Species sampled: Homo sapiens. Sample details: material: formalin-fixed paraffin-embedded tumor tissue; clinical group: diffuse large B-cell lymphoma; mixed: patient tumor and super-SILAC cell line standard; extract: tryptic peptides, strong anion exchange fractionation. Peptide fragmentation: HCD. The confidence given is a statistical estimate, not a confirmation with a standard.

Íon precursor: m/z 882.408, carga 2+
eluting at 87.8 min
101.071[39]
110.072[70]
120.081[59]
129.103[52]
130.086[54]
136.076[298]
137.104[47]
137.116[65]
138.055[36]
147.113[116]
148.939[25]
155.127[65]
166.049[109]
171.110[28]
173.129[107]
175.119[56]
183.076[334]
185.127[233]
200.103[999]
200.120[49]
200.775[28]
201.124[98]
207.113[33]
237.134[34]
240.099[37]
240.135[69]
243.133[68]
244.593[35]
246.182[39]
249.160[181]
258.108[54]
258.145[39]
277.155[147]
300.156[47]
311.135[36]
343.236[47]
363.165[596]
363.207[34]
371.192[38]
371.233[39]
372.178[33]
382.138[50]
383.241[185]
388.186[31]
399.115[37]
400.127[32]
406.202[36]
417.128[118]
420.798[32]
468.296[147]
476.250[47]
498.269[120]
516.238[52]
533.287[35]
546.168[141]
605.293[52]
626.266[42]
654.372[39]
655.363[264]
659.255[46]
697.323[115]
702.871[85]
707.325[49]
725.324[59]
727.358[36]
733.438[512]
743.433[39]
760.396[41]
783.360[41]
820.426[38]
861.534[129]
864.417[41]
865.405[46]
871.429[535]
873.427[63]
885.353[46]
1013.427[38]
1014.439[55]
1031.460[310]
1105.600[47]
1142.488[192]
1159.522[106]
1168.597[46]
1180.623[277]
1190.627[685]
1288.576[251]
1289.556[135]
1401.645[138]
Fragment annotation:
- 101.071: imm. Q
- 110.072: imm. H
- 120.081: imm. F
- 129.103: y1-H2O
- 130.086: y1-NH3
- 136.076: imm. Y
- 147.113: y1
- 183.076: b2-NH3
- 200.103: b2
- 237.134: int HV
- 243.133: int LQ(deam)
- 246.182: y2
- 249.160: int YL-CO
- 258.108: int Q(deam)Q
- 277.155: int YL
- 363.165: b3
- 371.192: int LQ(deam)Q
- 382.138: int EDH
- 383.241: y3
- 476.250: b4
- 498.269: y4
- 516.238: y8++
- 605.293: b5
- 725.324: int PFEDHV
- 871.429: y7
- 1014.439: y8-NH3
- 1031.460: y8
- 1142.488: y9-NH3
- 1159.522: y9
- 1288.576: y10
- 1401.645: y11
Best hit: AQYLQ(deam)QC(cam)PFEDHVK (confidence 99%)
Bond coverage: 10 of 13
From protein: Albumin (ALB, P02768)
Observed mass: 1762.801 Da